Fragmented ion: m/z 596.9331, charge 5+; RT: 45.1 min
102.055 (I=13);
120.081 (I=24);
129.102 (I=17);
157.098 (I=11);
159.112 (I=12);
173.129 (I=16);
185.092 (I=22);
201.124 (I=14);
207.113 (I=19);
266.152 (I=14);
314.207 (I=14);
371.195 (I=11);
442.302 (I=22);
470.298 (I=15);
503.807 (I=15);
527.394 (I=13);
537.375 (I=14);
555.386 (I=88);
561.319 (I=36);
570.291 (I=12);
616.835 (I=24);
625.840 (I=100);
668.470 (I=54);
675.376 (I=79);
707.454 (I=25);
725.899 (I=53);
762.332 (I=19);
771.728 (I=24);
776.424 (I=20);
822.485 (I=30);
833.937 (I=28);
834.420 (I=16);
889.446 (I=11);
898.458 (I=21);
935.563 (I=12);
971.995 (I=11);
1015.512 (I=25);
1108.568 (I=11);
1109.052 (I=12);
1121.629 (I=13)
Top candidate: LKSIIIPSVSFEDTTVEDAIDYLRKK
Probability: 99%
PTMs: none
Calculated mass: 2979.6169 Da
Precursor mass error: +4.1 ppm
Organism: Akkermansia muciniphila
Residues whose order the peaks leave open: L1-I4, S8-V9, Y22-K26
Annotated peaks: 707.454 is y5+ | 822.485 is y6+ | 935.563 is y7+ | 503.807 is y8++ | 1121.629 is y9+ | 561.319 is y9++ | 625.840 is y10++ | 675.376 is y11++ | 725.899 is y12++ | 776.424 is y13++ | 833.937 is y14++ | 898.458 is y15++ | 971.995 is y16++ | 1015.512 is y17++ | 1108.568 is y19++ | 771.728 is y20+++ | 442.302 is b4+ | 555.386 is b5+ | 668.470 is b6+ | 129.102 is y1-H2O+ | 616.835 is y10-H2O++ | 889.446 is y15-H2O++ | 537.375 is b5-H2O+ | 527.394 is a5+ | 157.098 is int PS-CO | 173.129 is int SI-CO | 185.092 is int PS | 201.124 is int SI | 314.207 is int SII | 371.195 is int PSVS | 102.055 is immonium E | 120.081 is immonium F

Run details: The biological source of the sample is Akkermansia muciniphila ATCC BAA-835. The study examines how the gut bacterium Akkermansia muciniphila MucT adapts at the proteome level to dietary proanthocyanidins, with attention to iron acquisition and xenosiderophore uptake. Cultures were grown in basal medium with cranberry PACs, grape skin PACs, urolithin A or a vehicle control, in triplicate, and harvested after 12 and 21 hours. Conditions of this sample: strain: MucT (ATCC BAA-835); material: cells; medium: basal medium; treatment: vehicle control; time: 12 h. Protease for the digest: trypsin. Fragment spectra were generated by HCD and measured on Orbitrap Exploris 480.